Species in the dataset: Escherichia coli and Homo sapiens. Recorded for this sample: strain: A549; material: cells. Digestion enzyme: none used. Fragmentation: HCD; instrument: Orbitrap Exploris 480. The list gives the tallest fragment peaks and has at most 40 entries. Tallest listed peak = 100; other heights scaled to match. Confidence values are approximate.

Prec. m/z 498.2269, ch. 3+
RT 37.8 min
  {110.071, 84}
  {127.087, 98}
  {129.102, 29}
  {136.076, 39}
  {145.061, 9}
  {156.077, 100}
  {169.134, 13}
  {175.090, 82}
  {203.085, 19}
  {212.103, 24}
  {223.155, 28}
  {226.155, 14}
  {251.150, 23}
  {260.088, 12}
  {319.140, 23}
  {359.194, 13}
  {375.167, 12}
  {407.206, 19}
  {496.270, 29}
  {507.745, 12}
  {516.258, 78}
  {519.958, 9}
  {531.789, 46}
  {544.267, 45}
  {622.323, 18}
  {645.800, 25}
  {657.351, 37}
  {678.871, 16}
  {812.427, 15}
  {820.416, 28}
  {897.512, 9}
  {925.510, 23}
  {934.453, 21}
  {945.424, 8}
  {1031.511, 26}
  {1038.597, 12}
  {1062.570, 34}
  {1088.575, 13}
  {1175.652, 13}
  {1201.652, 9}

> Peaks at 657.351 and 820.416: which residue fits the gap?
Delta = 163.065; match: tyrosine (Y) (residue mass 163.063).

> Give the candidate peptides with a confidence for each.
- AMSGDPNYLHRMT, probability 0.99

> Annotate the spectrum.
110.071,immonium H
136.076,immonium Y
145.061,int SG
175.090,a2
203.085,b2
212.103,int PN
223.155,int LH-CO
251.150,int LH
260.088,int SGD
375.167,int PNY
407.206,y3
507.745,y8-NH3++
516.258,y8++
544.267,y4
645.800,y11++
657.351,y5
820.416,y6
934.453,y7
1031.511,y8